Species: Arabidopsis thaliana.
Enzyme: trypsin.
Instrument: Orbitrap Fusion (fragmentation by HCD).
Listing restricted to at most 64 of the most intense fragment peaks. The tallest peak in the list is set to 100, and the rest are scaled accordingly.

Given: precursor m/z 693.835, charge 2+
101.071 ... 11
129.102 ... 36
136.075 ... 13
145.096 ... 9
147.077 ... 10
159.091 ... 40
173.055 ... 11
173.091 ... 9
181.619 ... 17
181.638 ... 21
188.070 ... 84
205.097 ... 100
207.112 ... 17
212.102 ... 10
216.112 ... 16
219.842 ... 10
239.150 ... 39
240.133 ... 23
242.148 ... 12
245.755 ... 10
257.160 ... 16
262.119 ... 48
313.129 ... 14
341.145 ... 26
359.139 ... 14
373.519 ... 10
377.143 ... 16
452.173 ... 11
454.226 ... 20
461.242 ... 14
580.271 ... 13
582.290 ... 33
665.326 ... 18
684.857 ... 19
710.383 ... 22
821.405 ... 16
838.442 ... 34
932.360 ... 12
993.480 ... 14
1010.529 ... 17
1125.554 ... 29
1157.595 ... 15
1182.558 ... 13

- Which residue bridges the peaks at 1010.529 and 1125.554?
  For a gap of 115.025, the match is aspartate (D), with residue mass 115.027.

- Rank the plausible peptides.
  {"KQPDQLQTADGW": "99%"}

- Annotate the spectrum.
  205.10 is y1, 262.12 is y2, 159.09 is W immonium, 239.15 is b2-H2O, 838.44 is b7, 582.29 is internal-PDQLQ, 1125.55 is b10, 341.15 is internal-QPD, 240.13 is b2-NH3, 710.38 is b6, 454.23 is internal-PDQL, 1010.53 is b9, 257.16 is b2, 377.14 is y3, 461.24 is b8-H2O++, 580.27 is b5-NH3, 242.15 is internal-QL, 173.06 is internal-DG, 101.07 is Q immonium, 173.09 is internal-TA, 145.10 is internal-TA-CO

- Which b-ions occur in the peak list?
  b2, b6, b7, b9 and b10.

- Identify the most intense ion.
  m/z 205.097 is y1: the last residue (W), charge 1+.

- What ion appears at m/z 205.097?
  m/z 205.097, ion y1, the last residue (W), charge 1+.

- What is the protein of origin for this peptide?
  Photosystem I reaction center subunit XI, chloroplastic (PSAL, Q9SUI4), residues 176 to 187; number of other genes with the same peptide: 1.